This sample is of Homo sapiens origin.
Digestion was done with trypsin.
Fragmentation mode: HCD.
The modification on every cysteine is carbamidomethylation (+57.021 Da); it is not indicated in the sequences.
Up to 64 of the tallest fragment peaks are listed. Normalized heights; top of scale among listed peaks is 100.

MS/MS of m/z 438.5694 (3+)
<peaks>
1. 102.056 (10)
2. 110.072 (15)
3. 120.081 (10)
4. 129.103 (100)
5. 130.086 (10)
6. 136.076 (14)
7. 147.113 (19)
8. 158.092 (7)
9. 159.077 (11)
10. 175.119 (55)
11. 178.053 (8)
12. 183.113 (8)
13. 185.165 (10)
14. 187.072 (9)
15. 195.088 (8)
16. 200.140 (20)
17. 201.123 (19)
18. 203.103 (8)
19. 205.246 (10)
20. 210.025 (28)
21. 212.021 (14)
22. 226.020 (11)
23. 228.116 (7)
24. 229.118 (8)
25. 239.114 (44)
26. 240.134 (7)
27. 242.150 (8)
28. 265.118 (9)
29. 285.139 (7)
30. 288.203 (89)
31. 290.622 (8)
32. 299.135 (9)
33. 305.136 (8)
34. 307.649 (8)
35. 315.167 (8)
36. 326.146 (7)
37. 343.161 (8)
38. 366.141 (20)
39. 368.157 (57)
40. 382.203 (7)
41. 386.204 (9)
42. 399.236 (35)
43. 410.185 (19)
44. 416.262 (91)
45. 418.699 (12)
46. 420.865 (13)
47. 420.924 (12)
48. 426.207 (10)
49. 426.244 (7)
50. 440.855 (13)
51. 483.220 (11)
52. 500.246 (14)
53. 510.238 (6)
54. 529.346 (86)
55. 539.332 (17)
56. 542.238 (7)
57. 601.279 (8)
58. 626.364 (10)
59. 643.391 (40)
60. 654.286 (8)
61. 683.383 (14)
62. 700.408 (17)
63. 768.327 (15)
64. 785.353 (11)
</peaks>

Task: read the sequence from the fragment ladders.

The neutral mass of the precursor (m/z 438.5694, 3+) is 1312.686 Da.

y ladder (C-terminus first), start = water + proton (19.018):
y1 175.119: +156.101 = R
y2 288.203: +113.084 = L/I
y3 416.262: +128.059 = Q
y4 529.346: +113.084 = L/I
y5 643.391: +114.045 = N
y6 700.408: +57.017 = G
MH+ - last y ion: 613.29 = residues left unassigned

b ions: N-terminus first, starting mass one proton (1.007):
b2 200.140: +199.133 = a gap that may be A + K (this step gives no order)
b3 315.167: +115.027 = D
b4 386.204: +71.037 = A
b5 500.246: +114.042 = N
b(n) 785.353: +285.107 = residues left unassigned

From b 500.246, y 700.408 and the neutral mass: 114.05 = N

Result: [199.133]DANNGNLQLR, incomplete where a mass is shown. Read L as L or I.

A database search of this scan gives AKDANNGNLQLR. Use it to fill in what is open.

AK weighs 199.132, for the gap of 199.133.
Peptide mass: 1312.685 Da (calculated).

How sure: confident
Fragment ions:
| m/z | ion |
|---|---|
| 158.092 | y1-NH3 |
| 159.077 | internal DA-CO |
| 175.119 | y1 |
| 183.113 | b2-NH3 |
| 187.072 | internal DA |
| 200.140 | b2 |
| 242.150 | internal LQ |
| 288.203 | y2 |
| 299.135 | b6-NH3 2+ |
| 307.649 | b6 2+ |
| 315.167 | b3 |
| 386.204 | b4 |
| 399.236 | y3-NH3 |
| 416.262 | y3 |
| 483.220 | b5-NH3 |
| 500.246 | b5 |
| 529.346 | y4 |
| 626.364 | y5-NH3 |
| 643.391 | y5 |
| 654.286 | b7-NH3 |
| 683.383 | y6-NH3 |
| 700.408 | y6 |
| 768.327 | b8-NH3 |
| 785.353 | b8 |